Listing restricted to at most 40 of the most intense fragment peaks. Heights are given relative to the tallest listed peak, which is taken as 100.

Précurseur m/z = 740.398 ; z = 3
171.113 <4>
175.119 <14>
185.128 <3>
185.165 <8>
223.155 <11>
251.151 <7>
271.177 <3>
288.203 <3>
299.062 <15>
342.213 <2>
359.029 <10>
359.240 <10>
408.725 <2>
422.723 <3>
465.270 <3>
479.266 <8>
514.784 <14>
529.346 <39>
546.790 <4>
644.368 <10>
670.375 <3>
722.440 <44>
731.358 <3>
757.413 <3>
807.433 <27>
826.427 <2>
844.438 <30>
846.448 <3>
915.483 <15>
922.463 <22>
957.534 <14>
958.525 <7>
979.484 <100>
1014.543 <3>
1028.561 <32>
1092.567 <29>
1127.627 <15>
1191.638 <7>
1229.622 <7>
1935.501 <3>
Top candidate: TGLSKDELIAVIGDYDGIAIR, fairly confident
Modified residues: none | Theoretical neutral mass: 2218.1845 Da | Explained intensity: 74% | Bonds covered: 13 of 20 | Protein match: D-3-phosphoglycerate dehydrogenase (CCNA_03322, A0A0H3CCT7) | Neutral mass: 2218.172 Da | Residues whose order the peaks leave open: T1-E7, G17-I18
Annotated peaks:
171.113 <4> <int(GL)>
175.119 <14> <y1>
185.128 <3> <int(IA)>
185.165 <8> <unassigned>
223.155 <11> <unassigned>
251.151 <7> <unassigned>
271.177 <3> <y2-NH3>
288.203 <3> <y2>
299.062 <15> <unassigned>
342.213 <2> <y3-NH3>
359.029 <10> <unassigned>
359.240 <10> <y3>
408.725 <2> <unassigned>
422.723 <3> <b8++>
465.270 <3> <unassigned>
479.266 <8> <b9++>
514.784 <14> <b10++>
529.346 <39> <y5>
546.790 <4> <y10++>
644.368 <10> <y6>
670.375 <3> <unassigned>
722.440 <44> <unassigned>
731.358 <3> <b7>
757.413 <3> <unassigned>
807.433 <27> <y7>
826.427 <2> <b8-H2O>
844.438 <30> <b8>
846.448 <3> <unassigned>
915.483 <15> <unassigned>
922.463 <22> <y8>
957.534 <14> <b9>
958.525 <7> <unassigned>
979.484 <100> <y9>
1014.543 <3> <unassigned>
1028.561 <32> <b10>
1092.567 <29> <y10>
1127.627 <15> <b11>
1191.638 <7> <y11>
1229.622 <7> <unassigned>
1935.501 <3> <unassigned>

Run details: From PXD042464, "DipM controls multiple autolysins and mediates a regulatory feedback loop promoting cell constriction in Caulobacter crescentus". This one is from Caulobacter vibrioides. Conditions of this sample: strain: NA1000 derivative; material: cells; extract: anti-FLAG co-immunoprecipitation after formaldehyde crosslinking. Digestion of the proteins employed trypsin. Instrument: Q Exactive Plus (fragmentation by HCD).